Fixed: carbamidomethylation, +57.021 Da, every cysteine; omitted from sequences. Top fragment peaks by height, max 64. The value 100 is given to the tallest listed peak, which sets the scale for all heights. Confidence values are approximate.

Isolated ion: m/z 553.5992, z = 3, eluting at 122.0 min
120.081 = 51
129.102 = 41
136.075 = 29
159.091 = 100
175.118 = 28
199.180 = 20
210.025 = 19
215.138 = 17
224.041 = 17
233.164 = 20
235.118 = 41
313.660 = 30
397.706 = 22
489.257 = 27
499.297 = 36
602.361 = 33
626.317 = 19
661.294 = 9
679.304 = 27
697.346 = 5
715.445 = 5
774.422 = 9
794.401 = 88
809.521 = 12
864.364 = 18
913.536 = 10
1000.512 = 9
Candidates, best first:
1) HPSEDLWPAHGWAR 0.99
Modified residues: none
Formula: C76H103N23O20
Calculated monoisotopic mass: 1657.7750 Da
Protein's organism: Pseudomonas putida
Measured neutral mass: 1657.776 Da
Residues whose order the peaks leave open: H1-P2, S3-L6, G11-A13
Assignments: 159.091 is immonium W, 794.401 is y7, 235.118 is b2, 313.660 is y5²⁺, 175.118 is y1, 679.304 is b6, 489.257 is y4, 397.706 is y7²⁺, 626.317 is y5, 661.294 is b6-H2O, 697.346 is y6

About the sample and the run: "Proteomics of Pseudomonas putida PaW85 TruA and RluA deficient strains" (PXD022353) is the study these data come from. Species sampled: Pseudomonas putida KT2440. Recorded for this sample: strain: PaW85 (KT2440 isogenic); material: whole cells; genotype: wild type; medium: M9 glucose + casamino acids; time: mid-log phase. The digest was prepared with trypsin. Instrument used: LTQ Orbitrap XL.